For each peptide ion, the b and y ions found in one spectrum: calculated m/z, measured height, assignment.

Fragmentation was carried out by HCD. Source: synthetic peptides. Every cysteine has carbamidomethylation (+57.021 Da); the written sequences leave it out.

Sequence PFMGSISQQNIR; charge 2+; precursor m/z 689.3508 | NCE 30
175.119 / 9% y1
245.128 / 81% b2
288.203 / 3% y2
376.169 / 12% b3
402.246 / 6% y3
433.190 / 8% b4
501.770 / 1% y9 2+
520.222 / 9% b5
530.305 / 9% y4
567.290 / 5% y10 2+
633.307 / 4% b6
640.824 / 3% y11 2+
658.363 / 12% y5
745.395 / 78% y6
858.479 / 21% y7
945.511 / 24% y8
1002.533 / 77% y9
1133.573 / 100% y10
1280.642 / 23% y11

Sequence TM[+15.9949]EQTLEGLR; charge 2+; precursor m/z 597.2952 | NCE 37
175.119 / 30% y1
249.090 / 39% b2
288.203 / 3% y2
294.179 / 1% y5 2+
345.224 / 52% y3
378.133 / 9% b3
474.267 / 26% y4
506.192 / 1% b4
587.351 / 29% y5
607.239 / 3% b5
688.399 / 57% y6
816.457 / 44% y7
945.500 / 100% y8

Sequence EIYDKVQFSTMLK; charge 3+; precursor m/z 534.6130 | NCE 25
147.113 / 12% y1
243.134 / 6% b2
260.197 / 8% y2
391.237 / 4% y3
427.726 / 12% y7 2+
492.285 / 6% y4
541.307 / 19% y9 2+
579.317 / 25% y5
598.821 / 54% y10 2+
680.352 / 100% y11 2+
726.385 / 40% y6
854.444 / 26% y7
953.512 / 6% y8

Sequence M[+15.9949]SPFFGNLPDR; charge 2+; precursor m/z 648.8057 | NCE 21
175.119 / 6% y1
235.075 / 41% b2
387.199 / 33% y3
479.196 / 6% b4
500.283 / 7% y4
531.772 / 100% y9 2+
626.264 / 14% b5
671.347 / 18% y6
797.329 / 6% b7
818.416 / 16% y7
910.413 / 10% b8
965.484 / 8% y8
1062.537 / 59% y9
1149.569 / 4% y10

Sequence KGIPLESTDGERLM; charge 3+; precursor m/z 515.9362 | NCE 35
150.058 / 14% y1
186.124 / 2% b2
263.142 / 4% y2
299.208 / 44% b3
303.157 / 2% y5 2+
319.697 / 3% b6 2+
396.261 / 36% b4
411.195 / 2% y7 2+
419.243 / 17% y3
509.345 / 60% b5
548.286 / 12% y4
605.308 / 100% y5
624.300 / 3% y11 2+
638.387 / 35% b6
642.333 / 5% b12 2+
698.875 / 2% b13 2+
720.334 / 74% y6
725.419 / 11% b7
821.382 / 18% y7
826.467 / 2% b8
908.414 / 20% y8
1037.457 / 5% y9

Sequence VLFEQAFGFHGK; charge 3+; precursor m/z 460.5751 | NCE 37
147.113 / 8% y1
171.100 / 1% y3 2+
204.134 / 40% y2
213.160 / 40% b2
273.145 / 3% y5 2+
341.193 / 100% y3
346.679 / 9% y6 2+
360.228 / 5% b3
382.198 / 2% y7 2+
446.227 / 1% y8 2+
488.262 / 18% y4
489.271 / 3% b4
545.283 / 71% y5
692.352 / 55% y6
763.389 / 48% y7
891.447 / 11% y8
892.456 / 5% b8
1020.490 / 14% y9
1167.558 / 2% y10

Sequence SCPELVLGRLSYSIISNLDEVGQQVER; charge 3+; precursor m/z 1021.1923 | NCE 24
175.119 / 38% y1
248.070 / 23% b2
304.162 / 24% y2
403.230 / 25% y3
531.289 / 20% y4
659.347 / 15% y5
686.318 / 12% b6
687.336 / 12% y12 2+
716.369 / 100% y6
731.872 / 13% b13 2+
743.878 / 12% y13 2+
788.414 / 19% b14 2+
799.402 / 14% b7
800.420 / 14% y14 2+
815.437 / 43% y7
944.480 / 30% y8
945.493 / 24% b17 2+
1002.035 / 34% b18 2+
1012.524 / 67% b9
1059.506 / 91% y9
1172.591 / 23% y10
1173.604 / 24% b21 2+
1286.634 / 33% y11
1373.666 / 30% y12
1379.708 / 27% b25 2+
1407.753 / 23% y25 2+

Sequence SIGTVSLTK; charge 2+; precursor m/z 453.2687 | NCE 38
147.113 / 59% y1
201.123 / 100% b2
248.160 / 65% y2
258.145 / 12% b3
361.245 / 14% y3
448.277 / 43% y4
547.345 / 11% y5
648.393 / 11% y6
705.414 / 79% y7

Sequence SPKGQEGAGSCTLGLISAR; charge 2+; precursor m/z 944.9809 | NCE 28
175.119 / 7% y1
185.092 / 10% b2
313.187 / 14% b3
333.188 / 13% y3
616.378 / 11% y6
627.310 / 13% b6
755.368 / 12% b8
852.939 / 100% y17 2+
901.465 / 17% y18 2+
990.540 / 8% y9
1077.572 / 7% y10
1134.594 / 26% y11
1262.652 / 41% y13
1391.695 / 34% y14
1519.753 / 12% y15
1556.774 / 8% b16
1576.775 / 51% y16
1704.870 / 8% y17

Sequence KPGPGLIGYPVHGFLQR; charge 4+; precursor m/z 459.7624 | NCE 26
175.119 / 2% y1
226.155 / 3% b2
275.671 / 1% b6 2+
283.176 / 2% b3
303.178 / 1% y2
318.515 / 5% y8 3+
372.870 / 1% y9 3+
379.209 / 30% y6 2+
416.262 / 2% y3
428.743 / 4% y7 2+
429.572 / 4% y11 3+
437.251 / 17% b5
477.269 / 97% y8 2+
518.624 / 1% y14 3+
550.335 / 87% b6
558.801 / 16% y9 2+
563.330 / 3% y4
569.982 / 1% y16 3+
587.312 / 100% y10 2+
620.352 / 19% y5
643.854 / 20% y11 2+
663.419 / 4% b7
720.440 / 6% b8
757.410 / 18% y6
856.479 / 5% y7
883.504 / 1% b9
953.532 / 9% y8

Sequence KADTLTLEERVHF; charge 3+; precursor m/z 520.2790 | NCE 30
166.086 / 52% y1
200.139 / 8% b2
279.661 / 6% y4 2+
303.145 / 30% y2
315.166 / 9% b3
315.676 / 3% b6 2+
344.182 / 33% y5 2+
402.214 / 5% y3
408.704 / 10% y6 2+
416.214 / 10% b4
465.246 / 38% y7 2+
515.769 / 25% y8 2+
529.298 / 17% b5
558.315 / 9% y4
572.311 / 14% y9 2+
579.312 / 44% b10 2+
622.835 / 21% y10 2+
628.846 / 50% b11 2+
630.346 / 19% b6
680.349 / 71% y11 2+
687.357 / 34% y5
697.375 / 54% b12 2+
715.867 / 100% y12 2+
743.430 / 6% b7
816.400 / 54% y6
872.472 / 8% b8
929.484 / 31% y7
1030.532 / 28% y8
1143.616 / 3% y9

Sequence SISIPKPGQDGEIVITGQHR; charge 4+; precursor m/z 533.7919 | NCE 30
175.119 / 12% y1
201.123 / 96% b2
249.133 / 4% y4 2+
288.155 / 17% b3
299.656 / 16% y5 2+
312.178 / 7% y2
356.198 / 16% y6 2+
405.733 / 11% y7 2+
440.236 / 6% y3
497.258 / 45% y4
502.927 / 5% y14 3+
577.976 / 56% y16 3+
598.306 / 85% y5
644.681 / 21% y18 3+
653.350 / 4% b19 3+
705.360 / 6% y13 2+
711.385 / 71% b14 2+
711.390 / 71% y6
753.887 / 100% y14 2+
810.458 / 43% y7
866.460 / 54% y16 2+

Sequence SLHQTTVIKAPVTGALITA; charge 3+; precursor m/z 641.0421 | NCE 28
191.103 / 81% y2
201.123 / 2% b2
304.187 / 5% y3
338.182 / 13% b3
466.241 / 10% b4
521.319 / 1% y11 2+
540.314 / 10% b10 2+
545.329 / 3% y6
567.289 / 10% b5
588.840 / 2% b11 2+
638.375 / 6% b12 2+
668.336 / 9% b6
688.898 / 3% b13 2+
717.409 / 30% b14 2+
752.928 / 100% b15 2+
767.405 / 21% b7
809.470 / 71% b16 2+
866.012 / 7% b17 2+
880.489 / 35% b8
1008.584 / 3% b9
1079.621 / 6% b10
1275.742 / 3% b12

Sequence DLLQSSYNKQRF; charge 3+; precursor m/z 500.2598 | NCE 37
166.086 / 25% y1
229.118 / 94% b2
289.674 / 2% y4 2+
322.187 / 32% y2
342.202 / 5% b3
346.696 / 13% y5 2+
428.227 / 21% y6 2+
450.246 / 58% y3
471.743 / 28% y7 2+
515.259 / 66% y8 2+
578.341 / 45% y4
635.831 / 30% y10 2+
692.373 / 58% y11 2+
692.384 / 58% y5
855.447 / 32% y6
942.479 / 44% y7
1029.511 / 100% y8
1157.570 / 6% y9